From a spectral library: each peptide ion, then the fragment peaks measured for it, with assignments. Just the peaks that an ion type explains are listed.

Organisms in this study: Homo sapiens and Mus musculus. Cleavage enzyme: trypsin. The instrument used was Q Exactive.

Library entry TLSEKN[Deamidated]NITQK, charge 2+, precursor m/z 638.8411
m/z:101.07; I:12.2; ion:Q immonium
m/z:102.06; I:6.4; ion:E immonium
m/z:129.10; I:68.9; ion:y1-H2O
m/z:130.09; I:11.2; ion:y1-NH3
m/z:147.11; I:32.6; ion:y1
m/z:187.14; I:100.0; ion:a2
m/z:215.14; I:44.3; ion:b2
m/z:217.08; I:5.6; ion:internal-SE
m/z:257.16; I:18.8; ion:y2-H2O
m/z:258.15; I:19.9; ion:y2-NH3
m/z:275.17; I:9.7; ion:y2
m/z:302.17; I:6.4; ion:b3
m/z:376.22; I:12.9; ion:y3
m/z:413.20; I:8.6; ion:b4-H2O
m/z:522.77; I:7.2; ion:y9-H2O++
m/z:531.78; I:30.1; ion:y9++
m/z:588.32; I:12.8; ion:y10++
m/z:603.35; I:14.0; ion:y5
m/z:629.83; I:14.9; ion:prec-H2O++
m/z:674.34; I:6.3; ion:b6
m/z:718.37; I:31.7; ion:y6
m/z:788.38; I:13.6; ion:b7
m/z:846.47; I:17.6; ion:y7
m/z:1062.54; I:36.0; ion:y9
Posterior probability: 98%

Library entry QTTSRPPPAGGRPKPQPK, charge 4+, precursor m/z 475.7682
m/z:147.11; I:14.1; ion:y1
m/z:213.09; I:6.1; ion:b2-NH3
m/z:226.12; I:6.8; ion:internal-PQ
m/z:226.15; I:16.5; ion:y2-H2O
m/z:244.17; I:47.1; ion:y2
m/z:278.64; I:9.7; ion:b5-H2O++
m/z:471.27; I:85.6; ion:prec-H2O++++
m/z:471.52; I:100.0; ion:prec-NH3++++
m/z:482.79; I:11.9; ion:y9++
m/z:494.96; I:5.8; ion:y14+++
m/z:518.31; I:31.6; ion:y10++
m/z:523.97; I:21.9; ion:y15+++
m/z:557.27; I:61.3; ion:b5-NH3
m/z:557.65; I:41.8; ion:y16+++
m/z:566.83; I:67.5; ion:y11++
m/z:591.34; I:16.0; ion:y17+++
m/z:615.36; I:19.7; ion:y12++
m/z:663.88; I:13.6; ion:y13++
m/z:664.39; I:14.1; ion:y13++ isotope
m/z:764.92; I:8.2; ion:b15++
m/z:820.44; I:7.8; ion:b16-NH3++
Posterior probability: 99%